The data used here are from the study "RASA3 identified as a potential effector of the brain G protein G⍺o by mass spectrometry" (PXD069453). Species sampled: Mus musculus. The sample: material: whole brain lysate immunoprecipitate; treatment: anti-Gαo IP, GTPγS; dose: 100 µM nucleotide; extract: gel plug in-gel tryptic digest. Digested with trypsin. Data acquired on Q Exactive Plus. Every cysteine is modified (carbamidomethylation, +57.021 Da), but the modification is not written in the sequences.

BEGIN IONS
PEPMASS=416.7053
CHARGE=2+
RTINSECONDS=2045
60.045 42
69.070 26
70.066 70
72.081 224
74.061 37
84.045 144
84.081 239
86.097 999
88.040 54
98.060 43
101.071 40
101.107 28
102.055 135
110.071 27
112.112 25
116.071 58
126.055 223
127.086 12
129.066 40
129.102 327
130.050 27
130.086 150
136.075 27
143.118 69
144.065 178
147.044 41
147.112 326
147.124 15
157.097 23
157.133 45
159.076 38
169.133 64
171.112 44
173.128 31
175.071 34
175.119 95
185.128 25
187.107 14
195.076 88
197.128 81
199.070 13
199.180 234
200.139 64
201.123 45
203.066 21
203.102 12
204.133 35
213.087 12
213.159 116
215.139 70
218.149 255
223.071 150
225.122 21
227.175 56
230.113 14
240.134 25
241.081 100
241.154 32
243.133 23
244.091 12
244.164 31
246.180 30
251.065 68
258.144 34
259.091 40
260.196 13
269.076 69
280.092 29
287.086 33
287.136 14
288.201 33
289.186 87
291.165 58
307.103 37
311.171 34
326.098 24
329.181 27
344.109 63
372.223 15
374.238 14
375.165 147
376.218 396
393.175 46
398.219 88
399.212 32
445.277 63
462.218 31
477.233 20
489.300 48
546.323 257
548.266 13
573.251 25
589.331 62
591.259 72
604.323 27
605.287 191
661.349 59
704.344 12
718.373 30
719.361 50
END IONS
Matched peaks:
60.045,S immonium
84.045,E-18 immonium
84.081,K-17 immonium
86.097,L/I immonium
88.040,D immonium
101.107,K immonium
102.055,E immonium
129.102,y1-18
130.086,y1-17
144.065,a1
147.112,y1
200.139,y2-18
201.123,y2-17
218.149,y2
230.113,int(SAA)
240.134,int(GIS-18)
258.144,int(GIS)
259.091,a2
269.076,b2-18
287.086,b2
289.186,y3
326.098,b3-18
329.181,int(GISA)
344.109,b3
376.218,y4
489.300,y5
546.323,y6
661.349,y7
Best match: [+42.0106]-EDGISAAK - strong, 85%; alternatively anything else - very weak, 15%
Modified residues: acetylation on the N-terminus; Mass error: -1.6 ppm; Share of listed intensity explained: 52%; Bonds covered: 7 of 7; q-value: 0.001; Protein: Guanine nucleotide-binding protein G(o) subunit alpha (Gnao1, P18872); Protein positions: 25-32; Precursor neutral mass: 831.396 Da